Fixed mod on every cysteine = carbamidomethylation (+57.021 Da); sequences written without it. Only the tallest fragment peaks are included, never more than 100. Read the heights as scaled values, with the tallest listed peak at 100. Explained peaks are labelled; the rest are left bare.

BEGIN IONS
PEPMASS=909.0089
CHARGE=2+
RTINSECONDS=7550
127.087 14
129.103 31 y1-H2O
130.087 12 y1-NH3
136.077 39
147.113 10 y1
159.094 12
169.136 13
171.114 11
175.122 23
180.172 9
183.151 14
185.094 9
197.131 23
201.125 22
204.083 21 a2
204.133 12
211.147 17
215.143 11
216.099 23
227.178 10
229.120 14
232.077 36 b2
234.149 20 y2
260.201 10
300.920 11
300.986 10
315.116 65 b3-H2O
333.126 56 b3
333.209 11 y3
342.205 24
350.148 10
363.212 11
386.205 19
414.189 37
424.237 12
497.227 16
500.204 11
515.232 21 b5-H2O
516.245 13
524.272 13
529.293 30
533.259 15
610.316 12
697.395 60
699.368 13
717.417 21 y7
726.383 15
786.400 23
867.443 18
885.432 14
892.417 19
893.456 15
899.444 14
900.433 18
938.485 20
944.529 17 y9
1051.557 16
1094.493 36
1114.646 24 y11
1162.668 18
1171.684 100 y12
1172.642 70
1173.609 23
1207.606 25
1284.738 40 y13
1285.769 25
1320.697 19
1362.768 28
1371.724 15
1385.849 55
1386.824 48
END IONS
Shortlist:
- CATVTIGGINIAEALVSK (99%)
Modifications: only the fixed ones; Chemical formula: C78H137N21O26S; Explained intensity: 30%; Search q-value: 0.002; From protein: Staphylococcal nuclease domain-containing protein 1 (SND1, Q7KZF4); Residues: 440-457; Observed mass: 1816.003 Da; Peptide ends: one end was not made by the enzyme; Residues the ladder does not order: C1-A2, V4-T5, G8-I9, N10-I11, A12-L15

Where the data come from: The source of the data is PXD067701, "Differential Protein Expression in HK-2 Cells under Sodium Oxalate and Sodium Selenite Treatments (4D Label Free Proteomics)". The sample material stems from Homo sapiens. Human proximal tubular HK-2 cells were exposed to sodium oxalate (with sodium selenite also studied) to investigate oxalate-induced injury and ferroptosis by label-free proteomics. These runs hold untreated HK-2 cells and sodium oxalate-treated cells, three replicates each. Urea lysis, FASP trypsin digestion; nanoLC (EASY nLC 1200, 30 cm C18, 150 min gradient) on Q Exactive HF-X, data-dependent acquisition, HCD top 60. The sample: strain: HK-2; material: cells; treatment: sodium oxalate. Digestion of the proteins employed trypsin. Frag. method: HCD.